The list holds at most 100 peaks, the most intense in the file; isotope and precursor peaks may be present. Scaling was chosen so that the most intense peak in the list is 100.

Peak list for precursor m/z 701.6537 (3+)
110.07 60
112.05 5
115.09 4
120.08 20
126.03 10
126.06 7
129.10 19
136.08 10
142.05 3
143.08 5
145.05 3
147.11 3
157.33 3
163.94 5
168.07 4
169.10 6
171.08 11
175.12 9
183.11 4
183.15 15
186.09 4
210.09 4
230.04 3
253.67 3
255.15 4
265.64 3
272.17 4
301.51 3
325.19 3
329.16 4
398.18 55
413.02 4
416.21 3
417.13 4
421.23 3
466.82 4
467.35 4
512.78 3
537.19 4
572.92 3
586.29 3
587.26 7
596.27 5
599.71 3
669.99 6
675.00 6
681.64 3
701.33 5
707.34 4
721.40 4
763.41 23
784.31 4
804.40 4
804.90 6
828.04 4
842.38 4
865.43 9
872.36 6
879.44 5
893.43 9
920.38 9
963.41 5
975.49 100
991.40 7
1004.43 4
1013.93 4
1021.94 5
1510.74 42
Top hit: GRDS[+79.9663]PPPGFHPDSASFVPR, probability 99%
PTMs: phosphorylation on S4
Chemical formula: C90H132N27O30P
Calculated mass: 2101.9371 Da
Precursor error: +1.0 ppm
Share of listed intensity explained: 58%
Backbone bonds with an ion: 9 of 18
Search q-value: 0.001
Order not shown by the fragments: G1-D3, P7-F9, P11-D12, S13-V17
Peak labels: y1 175.12, y2 272.17, y7 763.41, y9 975.49, y13^2 707.34, y14 1510.74, y15^2 804.40, b3 329.16, b9 991.40, y2-NH3 255.15, b4-H3PO4 398.18, b9-H3PO4 893.43, b15-H2O^2 784.31, a9 963.41, imm. H 110.07, imm. F 120.08, y15^2 isotope 804.90

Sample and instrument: The biological source of the sample is Exaiptasia diaphana. Experimental condition: material: whole anemones; extract: TiO2 phosphopeptide enrichment after high pH fractionation. The proteins were cleaved with trypsin. Note that fragments of known charge are reported as if singly charged.